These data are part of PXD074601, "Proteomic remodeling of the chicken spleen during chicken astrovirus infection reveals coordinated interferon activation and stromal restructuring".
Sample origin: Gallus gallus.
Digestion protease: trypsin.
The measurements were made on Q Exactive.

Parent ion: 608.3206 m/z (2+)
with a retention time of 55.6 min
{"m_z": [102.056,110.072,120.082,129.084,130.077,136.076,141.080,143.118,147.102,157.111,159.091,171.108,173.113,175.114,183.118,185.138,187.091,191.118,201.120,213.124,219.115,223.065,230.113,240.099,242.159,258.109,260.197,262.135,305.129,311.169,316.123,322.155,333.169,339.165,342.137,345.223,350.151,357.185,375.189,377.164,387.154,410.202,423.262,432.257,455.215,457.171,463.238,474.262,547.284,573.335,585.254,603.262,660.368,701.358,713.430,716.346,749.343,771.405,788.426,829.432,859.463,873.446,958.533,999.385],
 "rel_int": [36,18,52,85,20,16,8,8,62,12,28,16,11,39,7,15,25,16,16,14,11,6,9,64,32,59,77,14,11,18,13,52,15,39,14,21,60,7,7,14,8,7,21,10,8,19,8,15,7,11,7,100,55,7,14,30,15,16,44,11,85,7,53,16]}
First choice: EQVAQSVEGLR
Chance of being right: 0.99
Bonds covered: 7 of 10
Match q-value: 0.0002
Observed mass: 1214.627 Da
Stretches of unproven order: E1-Q2, G9-R11
Fragment matches: a1+ at 102.056, a2+ at 230.113, b2-H2O+ at 240.099, b2+ at 258.109, b3-H2O+ at 339.165, y3+ at 345.223, b4-H2O+ at 410.202, y4+ at 474.262, y5+ at 573.335, y6+ at 660.368, y7-NH3+ at 771.405, y7+ at 788.426, y8+ at 859.463, y9+ at 958.533
Further peaks fit a co-eluting peptide: AGEELLPEDDK/2 at m/z 608.29, with y3+ at 377.164, b4+ at 387.154, y5+ at 603.262, y6+ at 716.346, y7+ at 829.432